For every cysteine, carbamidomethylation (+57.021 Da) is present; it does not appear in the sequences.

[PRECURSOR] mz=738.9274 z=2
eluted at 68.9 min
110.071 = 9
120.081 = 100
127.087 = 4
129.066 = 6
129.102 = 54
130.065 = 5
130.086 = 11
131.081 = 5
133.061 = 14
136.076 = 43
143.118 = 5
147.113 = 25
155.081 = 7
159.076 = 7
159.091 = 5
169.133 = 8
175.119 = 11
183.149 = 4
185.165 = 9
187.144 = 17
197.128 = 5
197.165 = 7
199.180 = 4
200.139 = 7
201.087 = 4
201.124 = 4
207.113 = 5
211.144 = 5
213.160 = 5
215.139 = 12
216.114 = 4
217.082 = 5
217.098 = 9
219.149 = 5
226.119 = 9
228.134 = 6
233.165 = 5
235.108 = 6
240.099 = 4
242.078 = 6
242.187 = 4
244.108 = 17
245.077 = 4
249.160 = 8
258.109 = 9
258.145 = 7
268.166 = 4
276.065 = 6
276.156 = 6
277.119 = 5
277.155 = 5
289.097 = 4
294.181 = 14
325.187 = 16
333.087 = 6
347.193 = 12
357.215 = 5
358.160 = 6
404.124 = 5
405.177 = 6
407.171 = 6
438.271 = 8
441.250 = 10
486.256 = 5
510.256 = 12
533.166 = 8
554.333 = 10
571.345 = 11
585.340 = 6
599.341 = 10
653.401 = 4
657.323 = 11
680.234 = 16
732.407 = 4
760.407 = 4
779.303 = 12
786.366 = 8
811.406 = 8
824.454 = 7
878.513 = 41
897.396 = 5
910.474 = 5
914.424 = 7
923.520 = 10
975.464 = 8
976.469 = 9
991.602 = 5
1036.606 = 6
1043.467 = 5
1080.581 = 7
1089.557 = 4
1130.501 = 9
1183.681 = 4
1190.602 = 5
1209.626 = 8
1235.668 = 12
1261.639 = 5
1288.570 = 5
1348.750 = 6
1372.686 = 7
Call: KLDEIPQVLFFK, confident
PTMs: none; Formula: C72H113N15O18; Monoisotopic mass: 1475.8388 Da; Precursor error: +1.0 ppm; Backbone bonds with an ion: 10 of 11; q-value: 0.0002; Measured neutral mass: 1475.840 Da; Cleavage: one end was not made by the enzyme; Residues whose order the peaks leave open: P6-Q7
Assigned peaks:
* 120.081 = immonium F
* 129.102 = y1-H2O
* 130.086 = y1-NH3
* 147.113 = y1
* 242.187 = b2
* 277.155 = y2-NH3
* 294.181 = y2
* 325.187 = int PQV
* 357.215 = b3
* 358.160 = int LDE
* 438.271 = int IPQV
* 441.250 = y3
* 486.256 = b4
* 554.333 = y4
* 571.345 = a5
* 585.340 = int PQVLF
* 599.341 = b5
* 653.401 = y5
* 732.407 = int PQVLFF
* 824.454 = b7
* 878.513 = y7
* 923.520 = b8
* 991.602 = y8
* 1036.606 = b9
* 1183.681 = b10
* 1235.668 = y10
* 1348.750 = y11

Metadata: Protease for the digest: trypsin. Spectra from Orbitrap Exploris 480, fragmentation method HCD.